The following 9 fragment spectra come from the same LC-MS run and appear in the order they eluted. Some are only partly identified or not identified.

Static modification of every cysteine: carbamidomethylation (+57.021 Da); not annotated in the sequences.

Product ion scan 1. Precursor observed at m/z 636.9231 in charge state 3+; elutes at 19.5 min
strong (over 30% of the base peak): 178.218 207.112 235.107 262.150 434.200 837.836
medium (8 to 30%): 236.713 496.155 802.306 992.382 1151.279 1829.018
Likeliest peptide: YAASNTGDHADEQDGDSR (fairly confident, 90%)
Modified residues: none
Species: Homo sapiens
Explained peaks:
* 207.112 = a2
* 235.107 = b2
* 262.150 = y2
* 434.200 = y4
* 802.306 = y15++
* 837.836 = y16++
* 992.382 = y9

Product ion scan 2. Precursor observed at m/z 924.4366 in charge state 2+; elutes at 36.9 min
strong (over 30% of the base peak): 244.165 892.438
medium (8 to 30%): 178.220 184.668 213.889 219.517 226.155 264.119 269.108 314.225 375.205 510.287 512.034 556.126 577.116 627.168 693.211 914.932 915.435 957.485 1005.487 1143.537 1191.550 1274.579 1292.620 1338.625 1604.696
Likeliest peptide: KLMHM[Oxidation]ADTIEEGTMPK (leaning, 75%) / KLM[Oxidation]HMADTIEEGTMPK (doubtful, 15%)
These differ only in where the modification sits.
Species: Homo sapiens
Explained peaks (first sequence):
* 226.155 = y2-H2O
* 244.165 = y2
* 375.205 = y3
* 510.287 = b4
* 892.438 = prec-CH4SO++
* 915.435 = prec-H2O++
* 1005.487 = y9
* 1191.550 = y11
* 1604.696 = b14

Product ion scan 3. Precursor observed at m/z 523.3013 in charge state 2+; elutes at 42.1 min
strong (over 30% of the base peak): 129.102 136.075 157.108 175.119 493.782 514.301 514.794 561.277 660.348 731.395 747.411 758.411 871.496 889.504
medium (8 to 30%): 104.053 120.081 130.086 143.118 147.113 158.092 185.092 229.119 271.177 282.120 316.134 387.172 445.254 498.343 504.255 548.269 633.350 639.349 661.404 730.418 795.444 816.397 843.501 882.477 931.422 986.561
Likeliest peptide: RPMYPILR (confident, 99%)
Modified residues: none
Species: Homo sapiens
Explained peaks:
* 104.053 = immonium M
* 136.075 = immonium Y
* 157.108 = y1-H2O
* 158.092 = y1-NH3
* 175.119 = y1
* 271.177 = y2-NH3
* 445.254 = y7++
* 498.343 = y4
* 514.301 = prec-H2O++
* 514.794 = prec-NH3++
* 548.269 = b4
* 661.404 = y5
* 758.411 = b6
* 843.501 = a7
* 871.496 = b7
* 889.504 = y7

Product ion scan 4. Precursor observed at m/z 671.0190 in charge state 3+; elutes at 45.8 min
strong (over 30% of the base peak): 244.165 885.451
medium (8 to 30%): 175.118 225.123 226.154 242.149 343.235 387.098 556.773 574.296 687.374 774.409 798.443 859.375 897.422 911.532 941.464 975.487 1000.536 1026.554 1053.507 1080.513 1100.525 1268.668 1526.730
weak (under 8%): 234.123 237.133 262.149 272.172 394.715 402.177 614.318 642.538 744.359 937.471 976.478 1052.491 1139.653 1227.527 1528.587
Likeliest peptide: IQSNDGKELDINNQVVPK (fairly confident, 90%)
Modified residues: none
Species: Homo sapiens
Explained peaks:
* 225.123 = b2-NH3
* 226.154 = y2-H2O
* 242.149 = b2
* 244.165 = y2
* 343.235 = y3
* 798.443 = y7
* 885.451 = y16++
* 911.532 = y8
* 1026.554 = y9
* 1100.525 = b10
* 1139.653 = y10
* 1268.668 = y11

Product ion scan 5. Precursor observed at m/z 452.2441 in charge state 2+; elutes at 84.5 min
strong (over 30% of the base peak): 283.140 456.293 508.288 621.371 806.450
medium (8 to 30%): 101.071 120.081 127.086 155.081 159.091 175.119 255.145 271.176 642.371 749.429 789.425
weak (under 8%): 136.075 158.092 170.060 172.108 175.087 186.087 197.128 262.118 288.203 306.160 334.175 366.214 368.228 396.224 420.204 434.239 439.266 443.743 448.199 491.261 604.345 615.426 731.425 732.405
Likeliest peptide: GGFWPALR (confident, 99%)
Modified residues: none
Species: Homo sapiens
Explained peaks:
* 120.081 = immonium F
* 158.092 = y1-NH3
* 159.091 = immonium W
* 175.119 = y1
* 262.118 = b3
* 271.176 = y2-NH3
* 288.203 = y2
* 420.204 = a4
* 439.266 = y4-NH3
* 448.199 = b4
* 456.293 = y4
* 642.371 = y5

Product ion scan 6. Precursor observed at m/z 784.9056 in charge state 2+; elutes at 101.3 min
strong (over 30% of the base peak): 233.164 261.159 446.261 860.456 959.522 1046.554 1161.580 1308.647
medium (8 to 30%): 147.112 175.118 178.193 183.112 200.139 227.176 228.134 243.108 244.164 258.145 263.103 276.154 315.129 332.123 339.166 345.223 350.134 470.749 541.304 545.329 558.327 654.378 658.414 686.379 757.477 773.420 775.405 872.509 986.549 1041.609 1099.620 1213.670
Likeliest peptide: FLFDSVSSQNVGLR (confident, 99%)
Modified residues: none
Species: Homo sapiens
Explained peaks:
* 175.118 = y1
* 233.164 = a2
* 243.108 = int QN
* 261.159 = b2
* 263.103 = int FD
* 332.123 = int FDS-H2O
* 345.223 = y3
* 350.134 = int FDS
* 541.304 = y5-NH3
* 773.420 = y7
* 860.456 = y8
* 959.522 = y9
* 1046.554 = y10
* 1161.580 = y11
* 1308.647 = y12
Probable co-eluting peptide: LNQNLNDVLVGLEK, 2+, precursor 784.93. Ions: y1 147.112, b2 228.134, y2 276.154, y4 446.261, y5 545.329, y6 658.414, y7 757.477, y8 872.509, y9 986.549, y11 1213.670

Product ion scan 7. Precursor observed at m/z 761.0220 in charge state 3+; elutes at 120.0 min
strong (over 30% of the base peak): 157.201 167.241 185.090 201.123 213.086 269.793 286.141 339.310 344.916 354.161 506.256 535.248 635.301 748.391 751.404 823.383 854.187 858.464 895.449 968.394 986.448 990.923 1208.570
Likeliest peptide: DKLTYDSYSPDTFLEMDLK (fairly confident, 90%)
Modified residues: none
Species: Homo sapiens
Explained peaks:
* 506.256 = y4
* 635.301 = y5
* 748.391 = y6
* 823.383 = b7
* 895.449 = y7
* 986.448 = b8
* 1208.570 = y10

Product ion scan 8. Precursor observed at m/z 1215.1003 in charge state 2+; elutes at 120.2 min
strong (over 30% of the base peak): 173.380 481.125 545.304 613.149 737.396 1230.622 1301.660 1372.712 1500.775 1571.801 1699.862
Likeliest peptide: ELQEMVQAQAASGEELAVAVAER (fairly confident, 90%)
Modified residues: none
Species: Homo sapiens
Explained peaks:
* 545.304 = y5
* 1230.622 = y12
* 1301.660 = y13
* 1372.712 = y14
* 1500.775 = y15
* 1571.801 = y16
* 1699.862 = y17

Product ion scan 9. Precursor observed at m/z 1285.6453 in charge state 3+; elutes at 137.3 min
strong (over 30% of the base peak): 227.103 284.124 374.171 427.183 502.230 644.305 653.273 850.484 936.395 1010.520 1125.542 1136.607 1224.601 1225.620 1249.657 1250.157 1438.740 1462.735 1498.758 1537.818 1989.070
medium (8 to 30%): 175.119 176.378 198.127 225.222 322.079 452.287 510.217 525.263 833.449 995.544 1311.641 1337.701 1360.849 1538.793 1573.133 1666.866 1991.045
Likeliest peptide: SSLPEFQAAPEAEPEPGEPLLQVTLVDCPGHASLIR (fairly confident, 90%)
Modified residues: only the fixed ones
Species: Homo sapiens
Explained peaks:
* 175.119 = y1
* 227.103 = int PE
* 284.124 = int EPG
* 374.171 = int PEF
* 427.183 = int PEAE
* 452.287 = int PLLQ
* 502.230 = int PEFQ
* 510.217 = int PEPGE
* 644.305 = int PEFQAA
* 653.273 = int PEAEPE
* 833.449 = y15++
* 850.484 = y8
* 1010.520 = y9
* 1125.542 = y10
* 1136.607 = y21++
* 1224.601 = y11
* 1249.657 = y23++
* 1250.157 = y23++ isotope
* 1337.701 = y12
* 1438.740 = y13
* 1462.735 = y27++
* 1537.818 = y14
* 1989.070 = y18

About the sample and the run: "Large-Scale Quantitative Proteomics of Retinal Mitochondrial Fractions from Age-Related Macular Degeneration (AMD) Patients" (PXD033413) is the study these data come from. The sample was obtained from Homo sapiens. Label-free quantitative proteomics of organelle (mitochondria)-enriched fractions of retinal pigment epithelium from human donor eyes, comparing donors without AMD (Minnesota Grading System stage 1) with donors with early AMD (stage 2). The aim is to find dysregulation of the RPE mitochondrial proteome during the transition from healthy aging to early AMD. Recorded for this sample: material: retinal pigment epithelium, organelle-enriched fraction; clinical group: early AMD (Minnesota Grading System stage 2). Proteins were cut into peptides with trypsin. Mass spectrometer: Orbitrap Fusion Lumos.